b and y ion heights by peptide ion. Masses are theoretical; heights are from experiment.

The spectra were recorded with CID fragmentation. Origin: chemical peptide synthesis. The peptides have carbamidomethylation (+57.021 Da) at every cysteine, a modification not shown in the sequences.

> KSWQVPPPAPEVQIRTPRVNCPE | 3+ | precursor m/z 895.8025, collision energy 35
629.3406 9 b5
734.8881 3 y12^2
931.9807 2 y16^2
980.5071 5 y17^2
1029.0334 100 y18^2
1078.5676 8 y19^2
1142.5969 2 y20^2
1235.6366 3 y21^2
1279.1526 4 y22^2

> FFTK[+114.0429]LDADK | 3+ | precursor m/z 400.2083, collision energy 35
147.1128 5 y1
224.6055 8 y4^2
262.1397 7 y2
281.1476 15 y5^2
295.1441 34 b2
319.6685 16 b4^2
333.1768 34 y3
376.2105 21 b5^2
433.7240 12 b6^2
448.2038 93 y4
452.7404 100 y7^2
469.2425 9 b7^2
526.2745 25 y8^2
561.2878 35 y5
638.3297 7 b4
751.4138 3 b5

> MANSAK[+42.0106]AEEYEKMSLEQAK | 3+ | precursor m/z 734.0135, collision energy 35
317.1278 4 b3
346.2085 2 y3
358.6734 2 b7^2
404.1598 4 b4
423.1947 1 b8^2
467.7549 5 y8^2
475.1969 6 b5
487.7160 2 b9^2
532.2762 2 y9^2
569.2477 2 b10^2
588.3351 6 y5
613.8079 7 y10^2
633.7690 7 b11^2
645.3025 7 b6
675.3672 10 y6
678.3292 11 y11^2
697.8165 5 b12^2
716.3396 25 b7
742.8505 7 y12^2
763.3367 5 b13^2
778.3691 37 y13^2
806.4077 6 y7
845.3822 3 b8
863.3948 71 b15^2
898.9404 47 y15^2
927.9161 2 b16^2
934.5026 3 y8
942.4564 57 y16^2
974.4247 3 b9
991.9453 7 b17^2
999.4778 100 y17^2
1027.4639 4 b18^2
1034.9965 34 y18^2
1063.5452 1 y9
1266.5306 3 b11

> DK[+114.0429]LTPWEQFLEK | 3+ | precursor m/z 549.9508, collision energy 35
268.6576 3 y4^2
276.1554 19 y2
286.6556 3 b4^2
332.6869 8 y5^2
335.1819 5 b5^2
358.1721 23 b2
389.2395 26 y3
397.2082 18 y6^2
428.2216 46 b6^2
471.2562 44 b3
490.2478 5 y7^2
492.7429 85 b7^2
536.3079 49 y4
538.7742 100 y8^2
556.7722 4 b8^2
572.3038 63 b4
589.2980 52 y9^2
630.3064 32 b9^2
645.8401 52 y10^2
664.3665 64 y5
669.3566 12 b5
686.8484 31 b10^2
751.3698 33 b11^2
766.9090 3 y11^2
793.4091 55 y6
855.4359 18 b6
979.4883 6 y7
984.4785 7 b7
1076.5411 5 y8

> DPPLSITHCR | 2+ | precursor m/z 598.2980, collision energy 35
492.2582 5 y8^2
540.7845 100 y9^2
573.2562 2 y4
773.3723 2 y6
983.5091 2 y8

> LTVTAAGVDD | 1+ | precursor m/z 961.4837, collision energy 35
476.1987 27 y5
486.2922 8 b5
547.2358 27 y6
557.3293 27 b6
614.3508 25 b7
648.2835 35 y7
713.4192 100 b8
747.3519 18 y8
828.4462 83 b9

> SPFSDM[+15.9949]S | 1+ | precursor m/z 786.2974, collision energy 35
253.0853 8 y2
332.1605 45 b3
368.1122 16 y3
419.1925 25 b4
455.1442 36 y4
534.2195 100 b5
602.2126 58 y5
681.2549 77 b6
699.2654 32 y6

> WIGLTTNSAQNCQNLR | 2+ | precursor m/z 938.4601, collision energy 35
288.2030 6 y2
300.1707 6 b2
357.1921 16 b3
402.2459 15 y3
470.2762 11 b4
530.3045 23 y4
545.7565 2 y9^2
571.3239 8 b5
602.7780 2 y10^2
653.3019 6 y11^2
672.3715 7 b6
690.3351 56 y5
703.8257 11 y12^2
760.3677 10 y13^2
786.4145 13 b7
788.8785 77 y14^2
804.3781 93 y6
845.4205 13 y15^2
873.4465 11 b8
932.4366 19 y7
944.4836 1 b9
1003.4738 66 y8
1072.5422 26 b10
1090.5059 74 y9
1186.5851 19 b11
1204.5487 75 y10
1305.5964 77 y11
1346.6157 5 b12
1406.6440 100 y12
1474.6743 10 b13
1519.7281 5 y13
1576.7496 32 y14
1588.7173 8 b14
1701.8013 18 b15

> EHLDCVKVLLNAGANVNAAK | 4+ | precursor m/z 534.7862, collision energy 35
218.1499 3 y2
251.6528 1 y5^2
289.1870 4 y3
308.6743 14 y6^2
344.1928 9 y7^2
372.7036 23 y8^2
380.1928 1 b3
403.2299 34 y4
408.2221 12 y9^2
441.7105 16 b7^2
461.6087 5 y14^3
465.2436 83 y10^2
483.9221 100 b13^3
491.2448 3 b8^2
495.2198 3 b4
502.2984 61 y5
507.6012 68 b14^3
521.7856 17 y11^2
545.6155 6 b15^3
547.7868 10 b9^2
578.6383 40 b16^3
604.3288 18 b10^2
616.3413 81 y6
624.0120 1 y18^3
640.3317 21 b18^3
655.2504 3 b5
661.3503 83 b11^2
664.0107 5 b19^3
687.3784 31 y7
691.9094 1 y14^2
696.8688 38 b12^2
725.3796 78 b13^2
744.3999 31 y8
754.3188 5 b6
760.8981 13 b14^2
815.4370 4 y9
817.9196 18 b15^2